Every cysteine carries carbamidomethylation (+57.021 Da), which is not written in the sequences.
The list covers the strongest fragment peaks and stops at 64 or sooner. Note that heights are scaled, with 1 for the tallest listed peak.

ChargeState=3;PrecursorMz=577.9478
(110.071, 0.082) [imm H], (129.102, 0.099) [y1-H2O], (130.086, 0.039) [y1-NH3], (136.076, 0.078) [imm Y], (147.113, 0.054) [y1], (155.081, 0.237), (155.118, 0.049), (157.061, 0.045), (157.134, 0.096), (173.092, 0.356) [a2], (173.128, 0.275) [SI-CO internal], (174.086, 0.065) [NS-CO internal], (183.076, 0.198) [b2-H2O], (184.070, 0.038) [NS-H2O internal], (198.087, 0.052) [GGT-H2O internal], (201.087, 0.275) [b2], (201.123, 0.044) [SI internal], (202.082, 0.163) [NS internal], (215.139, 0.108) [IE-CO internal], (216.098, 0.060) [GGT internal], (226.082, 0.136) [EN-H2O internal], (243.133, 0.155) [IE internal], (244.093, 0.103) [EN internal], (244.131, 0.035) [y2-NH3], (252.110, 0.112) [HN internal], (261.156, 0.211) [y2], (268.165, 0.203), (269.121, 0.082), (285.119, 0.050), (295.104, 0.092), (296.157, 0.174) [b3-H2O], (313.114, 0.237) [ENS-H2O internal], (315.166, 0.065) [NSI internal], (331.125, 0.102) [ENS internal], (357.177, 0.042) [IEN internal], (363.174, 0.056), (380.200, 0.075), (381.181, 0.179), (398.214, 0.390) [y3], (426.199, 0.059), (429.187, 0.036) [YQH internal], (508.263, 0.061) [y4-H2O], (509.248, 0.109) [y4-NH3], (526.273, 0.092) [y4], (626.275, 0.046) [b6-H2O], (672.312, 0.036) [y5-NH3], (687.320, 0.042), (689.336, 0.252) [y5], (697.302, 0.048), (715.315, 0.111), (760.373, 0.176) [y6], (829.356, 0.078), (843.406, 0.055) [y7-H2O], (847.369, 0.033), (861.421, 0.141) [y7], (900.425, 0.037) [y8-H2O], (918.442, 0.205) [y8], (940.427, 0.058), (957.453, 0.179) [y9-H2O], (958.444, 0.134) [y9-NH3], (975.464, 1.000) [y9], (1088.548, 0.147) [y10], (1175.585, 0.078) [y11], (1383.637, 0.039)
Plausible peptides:
1. EAIENSIGGTAYQHNK - near certain
Molecular formula: C73H114N22O27; Calculated mass: 1730.8224 Da; Error: -0.5 ppm; Intensity explained: 80%; Bond coverage: 12 of 15; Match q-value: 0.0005; Organism: Spodoptera frugiperda; Order not fixed by the main ion series: E1-A2, I3-N5

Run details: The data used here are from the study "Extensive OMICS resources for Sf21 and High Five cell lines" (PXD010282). Organisms in this study: Spodoptera frugiperda and Trichoplusia ni. Recorded for this sample: strain: Sf21; material: cells; extract: tryptic peptides, high pH reversed-phase prefractionated; method: MaxQuant Andromeda peak list, HCD FTMS. Protease for the digest: trypsin. Peaks come from MaxQuant's processed lists, in which most multiply charged fragments are given as 1+.